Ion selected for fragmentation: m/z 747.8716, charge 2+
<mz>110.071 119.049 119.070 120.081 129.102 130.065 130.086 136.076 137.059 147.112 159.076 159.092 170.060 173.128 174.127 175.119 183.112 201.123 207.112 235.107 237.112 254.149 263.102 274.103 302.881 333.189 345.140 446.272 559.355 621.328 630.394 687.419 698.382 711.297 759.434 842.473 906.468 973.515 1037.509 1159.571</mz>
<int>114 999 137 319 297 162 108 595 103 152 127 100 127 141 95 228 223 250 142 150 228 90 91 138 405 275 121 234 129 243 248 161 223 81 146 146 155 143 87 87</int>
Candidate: ISADAMM(ox)Q(deam)ALLGTR
Estimated probability: 95%
Mods: oxidation on M7 and deamidation on Q8; Chemical formula: C61H107N17O22S2; Calculated monoisotopic mass: 1493.7218 Da; Precursor mass error: +4.6 ppm; Bonds covered: 9 of 13; Source protein: Troponin I, cardiac muscle (Tnni3, P48787); Protein positions: 150-163; Organism: Mus musculus
Matched peaks: 175.119 y1, 333.189 y3, 446.272 y4, 559.355 y5, 630.394 y6, 759.434 y7, 906.468 y8, 1037.509 y9, 201.123 b2, 842.473 y8-CH4SO, 973.515 y9-CH4SO, 1159.571 y11-CH4SO, 183.112 b2-H2O, 254.149 b3-H2O, 173.128 a2, 274.103 internal SAD, 345.140 internal SADA

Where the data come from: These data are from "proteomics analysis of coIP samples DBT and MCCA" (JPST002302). Sampled organism(s): Mus musculus. Sample details: genotype: wild type; treatment: IgG control pull-down. The peptides come from proteins digested with trypsin. MS instrument: Q Exactive | fragmentation: HCD.